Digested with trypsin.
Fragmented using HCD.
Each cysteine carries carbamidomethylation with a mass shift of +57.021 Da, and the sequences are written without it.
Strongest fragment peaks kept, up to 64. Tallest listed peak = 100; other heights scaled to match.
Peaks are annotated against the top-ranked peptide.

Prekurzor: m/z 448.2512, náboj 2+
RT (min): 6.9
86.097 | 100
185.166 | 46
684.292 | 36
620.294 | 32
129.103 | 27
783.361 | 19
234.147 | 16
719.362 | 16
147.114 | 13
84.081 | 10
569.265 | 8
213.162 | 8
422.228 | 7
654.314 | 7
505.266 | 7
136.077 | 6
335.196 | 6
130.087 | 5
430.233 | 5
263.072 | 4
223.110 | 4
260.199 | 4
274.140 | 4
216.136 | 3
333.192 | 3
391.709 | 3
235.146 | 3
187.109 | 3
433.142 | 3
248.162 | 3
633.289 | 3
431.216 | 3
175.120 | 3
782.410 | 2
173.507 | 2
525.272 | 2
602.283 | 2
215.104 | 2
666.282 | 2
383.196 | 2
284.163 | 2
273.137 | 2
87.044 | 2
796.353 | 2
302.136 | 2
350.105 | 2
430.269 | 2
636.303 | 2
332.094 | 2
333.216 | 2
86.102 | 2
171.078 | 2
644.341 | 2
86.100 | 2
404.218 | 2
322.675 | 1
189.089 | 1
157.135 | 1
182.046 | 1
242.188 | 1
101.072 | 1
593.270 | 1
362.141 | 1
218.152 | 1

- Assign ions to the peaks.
  m/z 86.10: immonium L/I
m/z 129.10: y(1)-H2O
m/z 234.15: y(2)
m/z 147.11: y(1)
m/z 84.08: immonium K-NH3
m/z 654.31: y(5)
m/z 136.08: immonium Y
m/z 130.09: y(1)-NH3
m/z 216.14: y(2)-H2O
m/z 391.71: y(6)²⁺
m/z 782.41: y(6)
m/z 525.27: y(4)
m/z 383.20: y(6)-NH3²⁺
m/z 636.30: y(5)-H2O
m/z 644.34: b(5)-H2O
m/z 322.68: b(5)-H2O²⁺
m/z 242.19: b(2)
m/z 101.07: immonium Q

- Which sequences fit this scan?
  LKEYQSK (98%)

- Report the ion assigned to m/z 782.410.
  The identity of the m/z 782.410 peak is y(6): the last 6 residues (KEYQSK), charge 1+.

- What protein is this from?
  Large ribosomal subunit protein eL13A (RPL13A, Q12690), residues 116 to 122 (shared; other genes: 1).

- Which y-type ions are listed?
  y1, y2, y4, y5 and y6.